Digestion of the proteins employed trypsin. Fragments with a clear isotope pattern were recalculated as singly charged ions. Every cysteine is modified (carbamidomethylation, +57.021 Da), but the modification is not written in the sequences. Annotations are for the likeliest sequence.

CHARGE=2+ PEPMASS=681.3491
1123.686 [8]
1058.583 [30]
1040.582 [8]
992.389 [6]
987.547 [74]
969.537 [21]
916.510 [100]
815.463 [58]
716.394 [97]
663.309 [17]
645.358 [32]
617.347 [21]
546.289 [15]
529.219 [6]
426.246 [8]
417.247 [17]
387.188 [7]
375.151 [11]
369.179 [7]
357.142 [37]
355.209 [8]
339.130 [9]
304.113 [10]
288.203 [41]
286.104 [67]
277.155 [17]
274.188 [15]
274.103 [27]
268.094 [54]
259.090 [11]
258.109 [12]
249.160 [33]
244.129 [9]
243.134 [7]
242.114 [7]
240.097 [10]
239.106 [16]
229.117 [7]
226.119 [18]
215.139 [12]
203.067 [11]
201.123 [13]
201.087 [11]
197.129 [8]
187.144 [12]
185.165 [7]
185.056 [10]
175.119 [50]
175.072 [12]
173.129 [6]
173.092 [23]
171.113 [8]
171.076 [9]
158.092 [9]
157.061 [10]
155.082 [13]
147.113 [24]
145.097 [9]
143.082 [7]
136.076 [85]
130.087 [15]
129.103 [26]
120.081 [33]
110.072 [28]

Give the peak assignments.
175.119 y1 +R
288.203 y2 +L
417.247 y3 +E
546.289 y4 +E
645.358 y5 +V
716.394 y6 +A
815.463 y7 +V
916.510 y8 +T
987.547 y9 +A
1058.583 y10 +A
203.067 b2 +N[Deamidated]S
304.113 b3 +T
375.151 b4 +A
158.092 y1-17
969.537 y9-18
1040.582 y10-18
185.056 b2-18
286.104 b3-18
357.142 b4-18
175.072 a2
143.082 int(AA)
145.097 int(TA-28)
155.082 int(TA-18)
171.113 int(VA)
173.092 int(TA)
173.129 int(TV-28)
201.123 int(TV)
215.139 int(EL-28)
226.119 int(TAA-18)
229.117 int(VE)
243.134 int(EL)
244.129 int(TAA)
259.090 int(EE)

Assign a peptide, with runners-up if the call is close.
N[Deamidated]STAATVAVEELR (99%)

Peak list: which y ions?
y1, y2, y3, y4, y5, y6, y7, y8, y9 and y10.

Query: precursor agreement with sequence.
Computed m/z 681.3490, giving +0.2 ppm error.

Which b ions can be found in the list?
b2, b3 and b4.